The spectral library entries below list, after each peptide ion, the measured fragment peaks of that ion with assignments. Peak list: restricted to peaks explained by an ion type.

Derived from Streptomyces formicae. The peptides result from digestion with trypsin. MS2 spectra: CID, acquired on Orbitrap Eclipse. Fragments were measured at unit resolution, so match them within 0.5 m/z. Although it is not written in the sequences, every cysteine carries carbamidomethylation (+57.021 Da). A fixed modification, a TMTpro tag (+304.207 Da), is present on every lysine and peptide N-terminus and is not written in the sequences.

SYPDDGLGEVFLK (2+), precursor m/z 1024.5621
1) 392.20=15 <b(1)>
2) 451.37=30 <y(1)>
3) 527.42=8 <a(2)>
4) 555.27=23 <b(2)>
5) 564.35=14 <y(2)>
6) 711.48=37 <y(3)>
7) 767.41=28 <b(4)>
8) 810.52=16 <y(4)>
9) 864.52=5 <b(5)-H2O>
10) 882.44=93 <b(5)>
11) 883.46=10 <b(5) 13C>
12) 939.44=13 <b(6)>
13) 996.53=22 <y(6)>
14) 1052.52=12 <b(7)>
15) 1109.67=12 <y(7)>
16) 1148.63=5 <y(8)-H2O>
17) 1166.72=100 <y(8)>
18) 1167.69=19 <y(8) 13C>
19) 1238.57=21 <b(9)>
20) 1281.73=39 <y(9)>
21) 1282.70=10 <y(9) 13C>
22) 1319.73=11 <b(10)-H2O>
23) 1320.71=8 <b(10)-H2O 13C>
24) 1337.68=32 <b(10)>
25) 1484.74=30 <b(11)>
26) 1485.67=6 <b(11) 13C>
27) 1493.82=60 <y(11)>
28) 1494.85=13 <y(11) 13C>
29) 1597.80=36 <b(12)>
30) 1598.92=4 <b(12) 13C>
31) 1656.80=11 <y(12)>
How sure: firm